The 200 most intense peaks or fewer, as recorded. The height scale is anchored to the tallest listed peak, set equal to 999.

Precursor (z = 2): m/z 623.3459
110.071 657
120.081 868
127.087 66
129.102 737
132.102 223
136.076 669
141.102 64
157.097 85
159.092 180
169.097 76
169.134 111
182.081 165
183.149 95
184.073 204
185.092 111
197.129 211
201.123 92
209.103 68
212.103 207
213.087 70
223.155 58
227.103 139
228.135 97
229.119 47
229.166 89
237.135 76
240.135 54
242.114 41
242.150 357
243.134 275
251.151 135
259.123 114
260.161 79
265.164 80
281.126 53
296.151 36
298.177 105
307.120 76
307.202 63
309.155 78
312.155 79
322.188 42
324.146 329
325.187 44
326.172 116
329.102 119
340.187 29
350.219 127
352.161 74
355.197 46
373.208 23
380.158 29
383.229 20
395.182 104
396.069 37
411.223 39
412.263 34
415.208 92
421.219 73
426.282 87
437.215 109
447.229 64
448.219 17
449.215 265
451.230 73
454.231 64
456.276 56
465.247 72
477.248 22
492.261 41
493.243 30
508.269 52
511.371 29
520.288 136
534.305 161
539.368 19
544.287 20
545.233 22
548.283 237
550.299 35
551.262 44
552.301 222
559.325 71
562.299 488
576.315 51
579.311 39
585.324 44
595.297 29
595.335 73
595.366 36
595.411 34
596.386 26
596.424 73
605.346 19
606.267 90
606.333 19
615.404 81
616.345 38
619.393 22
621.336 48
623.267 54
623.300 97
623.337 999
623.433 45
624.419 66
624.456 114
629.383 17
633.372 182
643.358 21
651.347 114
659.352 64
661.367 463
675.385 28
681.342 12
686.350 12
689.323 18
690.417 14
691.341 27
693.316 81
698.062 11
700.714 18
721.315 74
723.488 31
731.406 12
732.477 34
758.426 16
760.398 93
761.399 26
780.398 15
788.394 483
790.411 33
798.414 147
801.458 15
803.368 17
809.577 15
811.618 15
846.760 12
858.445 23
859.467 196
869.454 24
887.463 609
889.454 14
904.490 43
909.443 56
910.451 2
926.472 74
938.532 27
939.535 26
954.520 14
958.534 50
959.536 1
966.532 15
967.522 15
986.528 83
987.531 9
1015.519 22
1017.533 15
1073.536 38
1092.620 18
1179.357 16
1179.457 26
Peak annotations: 132.102 = y1+; 260.161 = y2+; 585.324 = y5+; 197.129 = b2+; 312.155 = b3+; 411.223 = b4+; 548.283 = b5+; 661.367 = b6+; 758.426 = b7+; 887.463 = b8+; 986.528 = b9+; 242.150 = y2-H2O+; 243.134 = y2-NH3+; 643.358 = b6-H2O+; 869.454 = b8-H2O+; 169.134 = a2+; 383.229 = a4+; 520.288 = a5+; 633.372 = a6+; 859.467 = a8+; 958.534 = a9+; 326.172 = internal PEV; 340.187 = internal LPE; 350.219 = internal VHL; 352.161 = internal DVH; 449.215 = internal PDVH; 454.231 = internal PEVQ; 465.247 = internal DVHL; 477.248 = internal HLPE; 562.299 = internal PDVHL; 659.352 = internal PDVHLP; 110.071 = Imm-H; 959.536 = a9+ isotope; 987.531 = b9+ isotope
Match: VPDVHLPEVQL (firm)
Chemical formula: C57H92N14O17 | Calculated mass: 1244.6765 Da | Bonds covered: 9 of 10 | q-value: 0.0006 | Source protein: Periaxin (PRX, Q9BXM0) | Organism: Homo sapiens | Residues the ladder does not order: V1-P2

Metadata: Organism(s): Homo sapiens. Conditions of this sample: material: lung tumor tissue; clinical group: non-small cell lung carcinoma; extract: MHC class I immunoprecipitation (W6/32), eluted peptides. The peptides were measured without protease digestion. Acquisition was done on orbitrap.